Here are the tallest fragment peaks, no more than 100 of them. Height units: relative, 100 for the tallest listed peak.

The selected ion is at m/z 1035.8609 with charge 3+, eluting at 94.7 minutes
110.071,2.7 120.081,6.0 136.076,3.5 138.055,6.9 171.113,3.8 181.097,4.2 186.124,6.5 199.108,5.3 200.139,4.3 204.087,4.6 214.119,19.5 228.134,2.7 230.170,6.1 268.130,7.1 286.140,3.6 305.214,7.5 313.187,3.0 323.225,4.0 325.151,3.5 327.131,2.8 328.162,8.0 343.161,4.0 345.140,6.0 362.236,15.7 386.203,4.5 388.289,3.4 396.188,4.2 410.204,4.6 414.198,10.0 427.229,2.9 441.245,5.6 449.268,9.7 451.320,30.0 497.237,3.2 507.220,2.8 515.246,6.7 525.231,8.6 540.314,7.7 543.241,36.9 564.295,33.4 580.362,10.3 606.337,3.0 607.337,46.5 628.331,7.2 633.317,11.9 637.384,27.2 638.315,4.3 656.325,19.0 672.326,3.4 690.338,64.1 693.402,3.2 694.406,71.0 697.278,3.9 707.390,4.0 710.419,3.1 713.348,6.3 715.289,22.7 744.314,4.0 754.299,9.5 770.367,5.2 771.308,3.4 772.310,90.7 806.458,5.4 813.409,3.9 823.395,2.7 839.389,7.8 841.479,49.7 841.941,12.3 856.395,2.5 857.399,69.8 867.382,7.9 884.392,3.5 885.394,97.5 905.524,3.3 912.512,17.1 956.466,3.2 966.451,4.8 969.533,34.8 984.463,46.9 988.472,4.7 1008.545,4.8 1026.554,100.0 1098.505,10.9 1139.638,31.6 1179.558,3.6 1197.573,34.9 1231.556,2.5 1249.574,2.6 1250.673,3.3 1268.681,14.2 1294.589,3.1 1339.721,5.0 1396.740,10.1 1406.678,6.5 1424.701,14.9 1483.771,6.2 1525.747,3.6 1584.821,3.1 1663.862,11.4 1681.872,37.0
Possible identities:
  [TMTpro]-GSDC[Trioxidation]GIVNVNIPTSGAEIGGAFGGEK[TMTpro] | fairly high
Mods: a TMTpro tag on the N-terminus, trioxidation on C4 and a TMTpro tag on K26; Chemical formula: C119[13C]14H215N31[15N]4O47S; Calculated mass: 3104.5581 Da; Explained intensity: 78%; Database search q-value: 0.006; From protein: Alpha-aminoadipic semialdehyde dehydrogenase (Aldh7a1, Q64057); Location: 475-500
Annotated peaks: y1 = 451.320, y2 = 580.362, y3 = 637.384, y4 = 694.406, y5 = 841.479, y6 = 912.512, y7 = 969.533, y8 = 1026.554, y9 = 1139.638, y10 = 1268.681, y11 = 1339.721, y12 = 1396.740, y13 = 1483.771, y14 = 1584.821, y15 = 1681.872, b1 = 362.236, b2 = 449.268, b3 = 564.295, b4 = 715.289, b5 = 772.310, b6 = 885.394, b7 = 984.463, b8 = 1098.505, b9 = 1197.573, b11 = 1424.701, y8-18 = 1008.545, y10-18 = 1250.673, y15-18 = 1663.862, b4-18 = 697.278, b5-18 = 754.299, b6-18 = 867.382, b7-18 = 966.451, b9-18 = 1179.558, b10-17 = 1294.589, b11-18 = 1406.678, a5 = 744.314, a6 = 857.399, a7 = 956.466, internal-GI = 171.113, internal-PT-18 = 181.097, internal-VN-28 = 186.124, internal-PT = 199.108, internal-NI-28 = 200.139, internal-VN = 214.119, internal-NI = 228.134, internal-PTS-18 = 268.130, internal-PTS = 286.140, internal-VNV = 313.187, internal-NVN = 328.162, internal-PTSG = 343.161, internal-SGAE = 345.140, internal-PTSGA = 414.198, internal-VNVN = 427.229, internal-NVNI = 441.245, internal-PTSGAE = 543.241, immonium F = 120.081, cleaved tag = 305.214

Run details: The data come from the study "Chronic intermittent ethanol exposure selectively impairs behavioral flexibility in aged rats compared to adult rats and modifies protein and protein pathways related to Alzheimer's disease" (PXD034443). Sample origin: Rattus norvegicus. The proteins were cleaved with trypsin. The experiment used Q Exactive HF as its mass spectrometer.